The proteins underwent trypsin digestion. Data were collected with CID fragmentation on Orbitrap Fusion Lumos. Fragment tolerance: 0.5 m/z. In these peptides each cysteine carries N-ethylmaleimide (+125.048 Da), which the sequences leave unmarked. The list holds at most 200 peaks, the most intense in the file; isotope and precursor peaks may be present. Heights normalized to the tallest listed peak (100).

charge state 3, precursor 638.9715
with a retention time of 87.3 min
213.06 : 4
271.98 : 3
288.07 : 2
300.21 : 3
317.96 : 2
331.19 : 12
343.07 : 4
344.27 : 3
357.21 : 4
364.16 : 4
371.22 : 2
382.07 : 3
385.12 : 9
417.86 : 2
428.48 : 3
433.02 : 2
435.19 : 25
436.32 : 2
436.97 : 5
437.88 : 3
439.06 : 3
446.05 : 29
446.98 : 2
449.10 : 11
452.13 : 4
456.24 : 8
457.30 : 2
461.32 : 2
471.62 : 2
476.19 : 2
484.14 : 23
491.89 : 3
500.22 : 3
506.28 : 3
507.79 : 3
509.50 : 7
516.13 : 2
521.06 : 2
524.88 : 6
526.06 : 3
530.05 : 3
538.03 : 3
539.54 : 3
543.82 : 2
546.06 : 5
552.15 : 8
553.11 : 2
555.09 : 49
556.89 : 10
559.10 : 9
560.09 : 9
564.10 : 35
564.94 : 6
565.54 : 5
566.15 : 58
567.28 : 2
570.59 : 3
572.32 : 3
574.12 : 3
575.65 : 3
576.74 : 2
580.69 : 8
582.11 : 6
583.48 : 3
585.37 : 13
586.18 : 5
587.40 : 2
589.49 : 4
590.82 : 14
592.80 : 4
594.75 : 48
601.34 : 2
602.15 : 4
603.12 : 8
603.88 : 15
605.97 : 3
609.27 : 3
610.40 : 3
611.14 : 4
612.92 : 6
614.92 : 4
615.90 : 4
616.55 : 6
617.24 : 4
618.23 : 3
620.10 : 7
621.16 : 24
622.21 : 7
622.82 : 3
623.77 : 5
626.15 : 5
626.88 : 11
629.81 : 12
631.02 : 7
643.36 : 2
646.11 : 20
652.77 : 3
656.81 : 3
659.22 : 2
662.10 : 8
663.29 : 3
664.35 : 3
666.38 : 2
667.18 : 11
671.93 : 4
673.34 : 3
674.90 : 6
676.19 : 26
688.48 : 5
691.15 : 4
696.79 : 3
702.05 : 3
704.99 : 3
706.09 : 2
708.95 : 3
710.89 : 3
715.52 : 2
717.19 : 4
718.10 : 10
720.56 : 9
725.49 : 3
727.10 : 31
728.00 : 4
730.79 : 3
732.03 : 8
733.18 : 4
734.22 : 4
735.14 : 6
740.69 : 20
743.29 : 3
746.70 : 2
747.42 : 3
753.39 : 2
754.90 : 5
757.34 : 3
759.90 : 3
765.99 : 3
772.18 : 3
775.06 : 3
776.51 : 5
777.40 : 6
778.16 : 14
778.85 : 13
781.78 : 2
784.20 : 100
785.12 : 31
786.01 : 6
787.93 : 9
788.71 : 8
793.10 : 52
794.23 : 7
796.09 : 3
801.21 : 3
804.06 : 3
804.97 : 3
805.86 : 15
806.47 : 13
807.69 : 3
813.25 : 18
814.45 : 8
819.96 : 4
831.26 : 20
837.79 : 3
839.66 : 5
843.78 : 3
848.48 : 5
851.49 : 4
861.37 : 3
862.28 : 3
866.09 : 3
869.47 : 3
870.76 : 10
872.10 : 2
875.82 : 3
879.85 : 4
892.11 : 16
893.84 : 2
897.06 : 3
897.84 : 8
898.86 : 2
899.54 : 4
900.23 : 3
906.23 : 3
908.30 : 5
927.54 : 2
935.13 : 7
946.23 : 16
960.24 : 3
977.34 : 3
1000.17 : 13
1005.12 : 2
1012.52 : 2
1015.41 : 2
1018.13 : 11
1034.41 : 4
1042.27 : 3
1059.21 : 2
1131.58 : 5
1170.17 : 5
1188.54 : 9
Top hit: ETFHGYAPDLGYEFLR - confident, 99%
Modified residues: none | Elemental formula: C90H123N21O26 | Precursor mass error: -1.1 ppm | Observed mass: 1913.893 Da
Peaks accounted for: 288.07 (y2 +LR) | 435.19 (y3 +F) | 564.10 (y4 +E) | 727.10 (y5 +Y) | 784.20 (y6 +G) | 449.10 (y7 2+ +L) | 555.09 (y9 2+ +PD) | 590.82 (y10 2+ +A) | 735.14 (b6) | 1018.13 (b9 +APD) | 566.15 (b10 2+ +L) | 1188.54 (b11 +G) | 594.75 (b11 2+) | 676.19 (b12 2+ +Y) | 740.69 (b13 2+ +E) | 870.76 (b15 2+ +FL) | 667.18 (b12-H2O 2+) | 778.16 (a7) | 436.32 (y3 iso1) | 564.94 (y4 iso1) | 728.00 (y5 iso1) | 785.12 (y6 iso1)